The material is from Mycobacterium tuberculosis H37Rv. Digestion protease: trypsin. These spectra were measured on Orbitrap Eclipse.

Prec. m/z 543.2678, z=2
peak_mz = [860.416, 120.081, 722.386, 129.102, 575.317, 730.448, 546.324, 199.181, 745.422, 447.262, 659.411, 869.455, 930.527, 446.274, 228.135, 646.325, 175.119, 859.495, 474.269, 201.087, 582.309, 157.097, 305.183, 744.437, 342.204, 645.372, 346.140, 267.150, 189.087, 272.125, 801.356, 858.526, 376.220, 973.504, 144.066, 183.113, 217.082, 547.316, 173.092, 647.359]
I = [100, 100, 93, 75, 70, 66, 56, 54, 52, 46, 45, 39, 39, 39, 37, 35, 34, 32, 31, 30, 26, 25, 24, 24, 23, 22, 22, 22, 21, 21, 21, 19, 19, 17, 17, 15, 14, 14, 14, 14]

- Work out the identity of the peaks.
  imm(F)	120.081
y6	722.386
y5	575.317
y7	869.455
y4	446.274
y1	175.119
b3-H2O	346.140
a2	189.087
b2	217.082

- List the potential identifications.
  DTFFETVAR
Match probability: 99%
Likely also present: GVAEAIVAATGK (2+, m/z 543.81): b2 157.097, b3 228.135, y3 305.183, y4 376.220, y6 546.324, y7 659.411, y8 730.448, y9 859.495, y10 930.527